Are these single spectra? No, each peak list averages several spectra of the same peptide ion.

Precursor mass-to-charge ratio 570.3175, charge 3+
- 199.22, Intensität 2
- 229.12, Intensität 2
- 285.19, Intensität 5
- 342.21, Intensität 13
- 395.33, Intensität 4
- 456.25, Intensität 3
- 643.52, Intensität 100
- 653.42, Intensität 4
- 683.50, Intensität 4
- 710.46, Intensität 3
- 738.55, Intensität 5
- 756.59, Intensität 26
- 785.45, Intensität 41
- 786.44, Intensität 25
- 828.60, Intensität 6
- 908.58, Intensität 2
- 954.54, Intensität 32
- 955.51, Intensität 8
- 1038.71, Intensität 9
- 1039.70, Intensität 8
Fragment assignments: 199.22 = b2-H2O, 643.52 = y7, 653.42 = b6-H2O, 710.46 = b7-H2O, 756.59 = y8, 785.45 = b8, 786.44 = b8 13C, 1038.71 = y12
ID: DTFGHIGGPALGGLVGLK, toss-up

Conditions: The sample was taken from Zea mays. Precursors were fragmented using HCD. Low-resolution MS/MS; allow 0.5 m/z on fragment masses.